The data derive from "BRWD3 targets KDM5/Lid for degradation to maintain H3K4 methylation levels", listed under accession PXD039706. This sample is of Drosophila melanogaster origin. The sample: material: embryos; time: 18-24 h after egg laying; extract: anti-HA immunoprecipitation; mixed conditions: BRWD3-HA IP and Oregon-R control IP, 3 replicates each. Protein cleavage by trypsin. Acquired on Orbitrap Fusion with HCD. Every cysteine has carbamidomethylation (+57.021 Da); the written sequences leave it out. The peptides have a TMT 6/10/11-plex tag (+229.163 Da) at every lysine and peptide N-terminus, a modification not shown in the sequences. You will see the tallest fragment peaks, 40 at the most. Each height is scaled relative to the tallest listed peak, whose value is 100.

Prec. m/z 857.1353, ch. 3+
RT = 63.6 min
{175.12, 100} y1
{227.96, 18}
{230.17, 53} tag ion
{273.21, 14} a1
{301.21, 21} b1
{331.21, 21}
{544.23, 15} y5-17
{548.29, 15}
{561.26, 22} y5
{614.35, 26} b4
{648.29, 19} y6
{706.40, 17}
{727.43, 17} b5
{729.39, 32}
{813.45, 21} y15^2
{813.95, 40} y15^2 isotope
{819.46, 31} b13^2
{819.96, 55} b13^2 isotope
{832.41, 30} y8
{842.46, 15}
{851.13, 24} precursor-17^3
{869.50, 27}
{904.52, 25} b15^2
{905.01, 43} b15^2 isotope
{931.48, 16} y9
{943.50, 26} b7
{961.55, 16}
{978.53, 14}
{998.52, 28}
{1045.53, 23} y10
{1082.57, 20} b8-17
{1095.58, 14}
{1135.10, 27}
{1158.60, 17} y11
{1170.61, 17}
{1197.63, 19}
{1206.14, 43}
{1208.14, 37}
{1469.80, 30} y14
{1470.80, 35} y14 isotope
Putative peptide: AANQLTDRPTIINVAISPSSDR at M+1
ID confidence: 0.85
Elemental formula: C106[13C]4H187N32[15N]O37 | Calculated monoisotopic mass: 2567.3870 Da | Intensity explained: 67% | Protein's organism: Drosophila melanogaster | Precursor neutral mass: 2568.384 Da (M+1 peak) | Stretches of unproven order: A2-Q4, T6-D7, P9-I11, P18-D21